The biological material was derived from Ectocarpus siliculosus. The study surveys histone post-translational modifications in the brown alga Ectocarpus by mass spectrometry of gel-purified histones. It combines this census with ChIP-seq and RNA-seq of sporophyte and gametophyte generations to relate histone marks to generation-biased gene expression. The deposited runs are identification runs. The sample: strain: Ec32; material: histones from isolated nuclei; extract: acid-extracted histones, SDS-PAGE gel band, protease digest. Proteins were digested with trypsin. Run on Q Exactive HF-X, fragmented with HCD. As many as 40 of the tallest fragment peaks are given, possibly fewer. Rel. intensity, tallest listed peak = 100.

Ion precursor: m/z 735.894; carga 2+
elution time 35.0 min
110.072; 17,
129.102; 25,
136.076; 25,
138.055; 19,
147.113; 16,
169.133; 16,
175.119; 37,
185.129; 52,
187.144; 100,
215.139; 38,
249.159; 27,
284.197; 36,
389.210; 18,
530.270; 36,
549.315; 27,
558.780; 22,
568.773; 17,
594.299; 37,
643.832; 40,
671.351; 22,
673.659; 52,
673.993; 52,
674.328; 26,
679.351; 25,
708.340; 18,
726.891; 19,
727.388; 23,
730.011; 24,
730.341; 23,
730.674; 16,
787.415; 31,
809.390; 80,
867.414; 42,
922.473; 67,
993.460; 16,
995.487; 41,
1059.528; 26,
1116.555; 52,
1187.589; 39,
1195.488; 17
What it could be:
  LAVAGHLTQQNYR	firm, 99%
Elemental formula: C64H103N21O19
Intensity explained: 62%
Bonds covered: 9 of 12
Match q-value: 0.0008
Protein: Light harvesting complex protein (LHCP6, D7FNP8)
Position in protein: 46-58
Taxon: Ectocarpus siliculosus
Neutral mass: 1469.773 Da
Cleavage: one end was not made by the enzyme
Fragment annotation: LT-CO internal at 187.14, y6 at 809.39, y7 at 922.47, y9 at 1116.56, b2 at 185.13, y11 2+ at 643.83, y10 at 1187.59, LT internal at 215.14, y10 2+ at 594.30, y1 at 175.12, y8 2+ at 530.27, b3 at 284.20, b6 at 549.32, y8 at 1059.53, y12 2+ at 679.35, Imm-Y at 136.08, p-NH3 2+ at 727.39, y9 2+ at 558.78, p-H2O 2+ at 726.89, y5 at 708.34, Imm-H at 110.07